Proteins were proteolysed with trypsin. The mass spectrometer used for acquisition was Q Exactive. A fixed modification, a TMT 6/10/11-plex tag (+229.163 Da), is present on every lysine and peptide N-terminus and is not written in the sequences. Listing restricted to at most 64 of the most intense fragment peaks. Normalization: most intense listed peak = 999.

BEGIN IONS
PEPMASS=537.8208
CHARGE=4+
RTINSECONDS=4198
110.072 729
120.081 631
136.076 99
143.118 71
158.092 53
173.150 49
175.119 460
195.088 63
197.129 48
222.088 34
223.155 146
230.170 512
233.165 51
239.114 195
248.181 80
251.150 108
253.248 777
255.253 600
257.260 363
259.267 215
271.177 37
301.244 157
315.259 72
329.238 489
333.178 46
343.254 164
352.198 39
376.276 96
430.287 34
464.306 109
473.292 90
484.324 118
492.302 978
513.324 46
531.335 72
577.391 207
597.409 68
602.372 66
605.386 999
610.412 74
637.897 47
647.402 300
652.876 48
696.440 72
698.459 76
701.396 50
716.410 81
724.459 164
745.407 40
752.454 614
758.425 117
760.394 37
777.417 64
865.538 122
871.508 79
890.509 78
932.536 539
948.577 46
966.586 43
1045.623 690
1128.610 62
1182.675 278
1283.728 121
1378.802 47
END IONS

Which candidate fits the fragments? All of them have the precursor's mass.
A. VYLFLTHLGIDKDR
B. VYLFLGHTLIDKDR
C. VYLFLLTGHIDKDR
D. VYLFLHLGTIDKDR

Answer: A

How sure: 99%
Marked peaks: y1 (175.119), y3 (647.402), y6 (932.536), y7 (1045.623), y8 (1182.675), y9 (1283.728), b1 (329.238), b2 (492.302), b3 (605.386), b4 (752.454), b5 (865.538), b6 (966.586), y1-NH3 (158.092), y4-NH3 (745.407), y10-H2O (1378.802), b6-H2O (948.577), a1 (301.244), a2 (464.306), a3 (577.391), a4 (724.459), HL-CO internal (223.155), TH internal (239.114), HL internal (251.150), LTH internal (352.198), DK internal (473.292), imm H (110.072), imm F (120.081), imm Y (136.076), cleaved tag (230.170)
Probably mixed in: ISTANSLTLPVLR [z=3] - b2 (430.287), y4 (484.324), b3 (531.335), y5 (597.409), b4 (602.372), y6 (698.459), b5 (716.410)